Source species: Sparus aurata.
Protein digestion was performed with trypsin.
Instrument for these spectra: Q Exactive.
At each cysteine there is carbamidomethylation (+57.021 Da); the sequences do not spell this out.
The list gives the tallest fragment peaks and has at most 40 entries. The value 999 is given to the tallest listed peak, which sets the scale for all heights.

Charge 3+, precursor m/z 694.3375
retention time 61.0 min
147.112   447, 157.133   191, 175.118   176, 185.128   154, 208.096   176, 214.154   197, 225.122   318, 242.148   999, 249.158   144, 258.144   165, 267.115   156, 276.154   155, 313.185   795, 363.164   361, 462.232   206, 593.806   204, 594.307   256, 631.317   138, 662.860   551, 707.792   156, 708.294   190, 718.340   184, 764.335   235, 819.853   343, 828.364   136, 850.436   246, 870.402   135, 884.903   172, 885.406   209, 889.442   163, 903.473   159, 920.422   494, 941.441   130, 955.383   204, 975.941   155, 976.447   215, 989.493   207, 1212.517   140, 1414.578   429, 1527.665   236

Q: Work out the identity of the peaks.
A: 147.112 is y1, 157.133 is int. AL-CO, 185.128 is int. AL, 214.154 is a2, 225.122 is b2-NH3, 242.148 is b2, 258.144 is y2-H2O, 276.154 is y2, 313.185 is b3, 707.792 is y11 2+, 708.294 is y11 2+ iso1, 764.335 is y12 2+, 819.853 is y13-NH3 2+, 828.364 is y13 2+, 884.903 is y14 2+, 885.406 is y14 2+ iso1, 920.422 is y15 2+, 955.383 is y7, 975.941 is y16-NH3 2+, 976.447 is y16-NH3 2+ iso1, 1212.517 is y9, 1414.578 is y11, 1527.665 is y12

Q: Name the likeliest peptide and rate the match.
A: LQALQISDEKEEEEYEK
Estimated confidence: 0.99
Alternatives: -